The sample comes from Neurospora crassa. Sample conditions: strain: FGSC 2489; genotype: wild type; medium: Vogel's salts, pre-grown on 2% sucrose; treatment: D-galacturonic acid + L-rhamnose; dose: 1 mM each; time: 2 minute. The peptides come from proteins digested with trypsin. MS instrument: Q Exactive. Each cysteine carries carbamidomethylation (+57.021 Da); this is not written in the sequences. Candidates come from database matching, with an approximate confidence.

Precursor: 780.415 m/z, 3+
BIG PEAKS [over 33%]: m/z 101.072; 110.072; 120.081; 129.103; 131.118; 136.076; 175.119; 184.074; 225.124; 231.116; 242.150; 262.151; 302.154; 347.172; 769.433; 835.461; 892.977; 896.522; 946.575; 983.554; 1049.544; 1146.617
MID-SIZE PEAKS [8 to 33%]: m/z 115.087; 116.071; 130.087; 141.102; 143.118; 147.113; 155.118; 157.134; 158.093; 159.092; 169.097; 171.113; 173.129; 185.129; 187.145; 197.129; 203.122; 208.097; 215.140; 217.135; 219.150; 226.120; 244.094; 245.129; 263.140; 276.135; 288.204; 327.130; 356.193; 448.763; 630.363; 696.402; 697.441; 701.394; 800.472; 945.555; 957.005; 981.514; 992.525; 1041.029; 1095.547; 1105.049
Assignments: 175.119 (y1 +R), 288.204 (y2 +L), 946.575 (y8), 696.402 (y12++), 835.461 (y14++ +MF), 892.977 (y15++ +D), 957.005 (y16++ +Q), 992.525 (y17++ +A), 1049.544 (y18++ +N), 242.150 (b2 +LQ), 356.193 (b3 +N), 158.093 (y1-NH3), 1041.029 (y18-NH3++), 1105.049 (y19-NH3++), 225.124 (b2-NH3), 101.072 (imm(Q)), 120.081 (imm(F)), 136.076 (imm(Y))
Sequence: LQNAQDMFTSTRPVSVLYLR
Estimated probability: 90%
Formula: C103H167N29O31S
Bond coverage: 9 of 19
Species: Neurospora crassa